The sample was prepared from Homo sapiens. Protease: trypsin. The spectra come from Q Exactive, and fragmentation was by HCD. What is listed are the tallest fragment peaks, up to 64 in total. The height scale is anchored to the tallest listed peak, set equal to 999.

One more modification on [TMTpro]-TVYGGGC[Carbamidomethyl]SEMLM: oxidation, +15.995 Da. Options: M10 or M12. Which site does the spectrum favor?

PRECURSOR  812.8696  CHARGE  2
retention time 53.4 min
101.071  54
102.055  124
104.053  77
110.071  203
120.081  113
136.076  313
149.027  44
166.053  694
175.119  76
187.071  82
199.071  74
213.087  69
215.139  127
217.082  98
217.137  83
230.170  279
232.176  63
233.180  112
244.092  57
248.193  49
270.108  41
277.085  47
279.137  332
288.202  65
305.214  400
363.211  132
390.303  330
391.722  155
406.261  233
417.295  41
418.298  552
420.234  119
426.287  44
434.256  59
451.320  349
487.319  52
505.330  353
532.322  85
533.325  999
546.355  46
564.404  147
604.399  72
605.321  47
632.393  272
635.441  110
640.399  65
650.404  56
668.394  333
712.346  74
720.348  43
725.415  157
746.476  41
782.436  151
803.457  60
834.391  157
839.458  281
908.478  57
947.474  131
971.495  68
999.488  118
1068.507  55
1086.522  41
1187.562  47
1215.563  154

Site: M12. Peptide: [TMTpro]-TVYGGGC[Carbamidomethyl]SEMLM[Oxidation]. The fragment evidence, y1 at 166.053 and y2 at 279.137, agrees with M12 but not with M10.

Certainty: 0.99
Peak identities: {"166.053": "y1", "305.214": "whole tag", "505.330": "b2", "668.394": "b3", "279.137": "y2", "136.076": "Y immonium", "839.458": "b6", "406.261": "b1", "725.415": "b4", "1215.563": "b9", "782.436": "b5", "215.139": "y2-CH4SO", "102.055": "E immonium", "999.488": "b7", "104.053": "M immonium", "971.495": "a7", "640.399": "a3", "1068.507": "b8-H2O", "487.319": "b2-H2O", "1187.562": "a9", "1086.522": "b8"}